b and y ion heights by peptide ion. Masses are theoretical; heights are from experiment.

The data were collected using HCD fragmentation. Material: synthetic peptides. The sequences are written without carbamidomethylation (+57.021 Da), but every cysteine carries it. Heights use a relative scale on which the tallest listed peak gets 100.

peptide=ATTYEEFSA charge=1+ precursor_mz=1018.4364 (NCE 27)
173.0921 : 4 <b2>
177.0870 : 18 <y2>
274.1397 : 18 <b3>
324.1554 : 21 <y3>
437.2031 : 31 <b4>
453.1980 : 15 <y4>
566.2457 : 67 <b5>
582.2406 : 16 <y5>
695.2883 : 100 <b6>
745.3039 : 12 <y6>
842.3567 : 46 <b7>
846.3516 : 5 <y7>
929.3887 : 23 <b8>

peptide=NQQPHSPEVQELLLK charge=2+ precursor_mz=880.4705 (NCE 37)
147.1128 : 38 <y1>
243.1088 : 100 <b2>
260.1969 : 43 <y2>
371.1674 : 40 <b3>
373.2809 : 16 <y3>
459.7068 : 4 <b8^2+>
486.3650 : 15 <y4>
509.2411 : 11 <b9^2+>
573.2703 : 13 <b10^2+>
605.2791 : 11 <b5>
615.4076 : 7 <y5>
646.8641 : 6 <y11^2+>
692.3110 : 20 <b6>
743.4662 : 9 <y6>
842.5346 : 9 <y7>
918.4064 : 10 <b8>
1017.4749 : 43 <b9>
1068.6299 : 43 <y9>
1145.5334 : 10 <b10>
1155.6620 : 25 <y10>
1274.5760 : 20 <b11>
1292.7208 : 10 <y11>
1387.6600 : 6 <b12>
1389.7737 : 26 <y12>
1500.7441 : 3 <b13>

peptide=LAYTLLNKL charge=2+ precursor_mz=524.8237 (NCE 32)
132.1019 : 14 <y1>
185.1284 : 100 <b2>
260.1969 : 42 <y2>
300.7076 : 2 <y5^2+>
348.1918 : 15 <b3>
351.2314 : 2 <y6^2+>
374.2398 : 68 <y3>
432.7631 : 6 <y7^2+>
449.2395 : 21 <b4>
459.2764 : 8 <b8^2+>
487.3239 : 64 <y4>
562.3235 : 12 <b5>
600.4079 : 65 <y5>
675.4076 : 1 <b6>
701.4556 : 80 <y6>
864.5189 : 97 <y7>
917.5455 : 9 <b8>
935.5560 : 48 <y8>

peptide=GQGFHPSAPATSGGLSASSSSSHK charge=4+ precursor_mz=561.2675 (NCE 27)
147.1128 : 5 <y1>
186.0873 : 46 <b2>
243.1088 : 3 <b3>
273.1375 : 2 <y5^2+>
284.1717 : 4 <y2>
316.6536 : 4 <y6^2+>
360.1696 : 18 <y7^2+>
371.2037 : 5 <y3>
391.6826 : 5 <b8^2+>
395.6881 : 11 <y8^2+>
397.8582 : 8 <y13^3+>
431.5407 : 8 <y14^3+>
439.2041 : 32 <y9^2+>
440.2090 : 17 <b9^2+>
455.2198 : 4 <y15^3+>
458.2358 : 9 <y4>
475.7276 : 12 <b10^2+>
487.5707 : 56 <y16^3+>
495.7462 : 8 <y10^2+>
524.2569 : 24 <y11^2+>
526.2514 : 8 <b11^2+>
527.2361 : 13 <b5>
545.2678 : 21 <y5>
552.7676 : 100 <y12^2+>
569.7675 : 3 <b12^2+>
572.6113 : 7 <y19^3+>
596.2836 : 72 <y13^2+>
598.2782 : 6 <b13^2+>
618.2977 : 16 <y20^3+>
624.2889 : 3 <b6>
626.7889 : 12 <b14^2+>
632.2998 : 31 <y6>
646.8075 : 62 <y14^2+>
667.3204 : 5 <y21^3+>
682.3260 : 26 <y15^2+>
683.3309 : 9 <b15^2+>
686.3276 : 75 <y22^3+>
711.3209 : 6 <b7>
719.3318 : 72 <y7>
726.8469 : 2 <b16^2+>
730.8524 : 35 <y16^2+>
782.3580 : 56 <b8>
790.3690 : 34 <y8>
849.3975 : 8 <b19^2+>
858.4134 : 30 <y19^2+>
877.4010 : 71 <y9>
879.4108 : 6 <b9>
950.4479 : 18 <b10>
990.4850 : 4 <y10>
1047.5065 : 4 <y11>
1051.4956 : 3 <b11>
1104.5280 : 4 <y12>
1191.5601 : 4 <y13>

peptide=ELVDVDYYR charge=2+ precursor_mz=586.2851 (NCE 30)
175.1190 : 7 <y1>
243.1339 : 40 <b2>
338.1823 : 8 <y2>
342.2024 : 3 <b3>
457.2293 : 3 <b4>
465.2218 : 2 <y7^2+>
501.2456 : 28 <y3>
616.2725 : 55 <y4>
715.3409 : 41 <y5>
830.3679 : 100 <y6>
929.4363 : 57 <y7>
1042.5204 : 2 <y8>

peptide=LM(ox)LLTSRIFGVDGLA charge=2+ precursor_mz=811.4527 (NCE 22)
261.1267 : 36 <b2>
374.2108 : 29 <b3>
375.1874 : 100 <y4>
474.2558 : 14 <y5>
487.2949 : 20 <b4>
531.2773 : 55 <y6>
574.8284 : 6 <b10^2+>
624.3627 : 13 <b11^2+>
624.8510 : 13 <y12^2+>
678.3457 : 26 <y7>
681.8762 : 8 <b12^2+>
710.3868 : 52 <b13^2+>
766.9289 : 54 <b14^2+>
831.4757 : 12 <b7>
944.5598 : 35 <b8>
947.5309 : 7 <y9>
1034.5629 : 10 <y10>
1091.6282 : 60 <b9>
1135.6106 : 34 <y11>
1148.6497 : 11 <b10>
1247.7180 : 82 <b11>
1361.7787 : 19 <y13>
1362.7450 : 13 <b12>
1419.7665 : 9 <b13>

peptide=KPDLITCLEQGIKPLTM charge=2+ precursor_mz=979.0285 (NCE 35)
150.0583 : 11 <y1>
226.1550 : 40 <b2>
251.1060 : 76 <y2>
341.1819 : 22 <b3>
364.1901 : 11 <y3>
454.2660 : 36 <b4>
461.2428 : 100 <y4>
567.3501 : 61 <b5>
589.3378 : 61 <y5>
628.3212 : 10 <b11^2+>
668.3978 : 39 <b6>
759.4433 : 11 <y7>
797.4371 : 14 <b14^2+>
828.4284 : 22 <b7>
853.9791 : 4 <b15^2+>
941.5125 : 28 <b8>
1016.5445 : 8 <y9>
1070.5551 : 32 <b9>
1129.6285 : 4 <y10>
1198.6136 : 15 <b10>
1255.6351 : 36 <b11>
1289.6592 : 4 <y11>
1368.7191 : 29 <b12>
1390.7069 : 12 <y12>
1496.8141 : 7 <b13>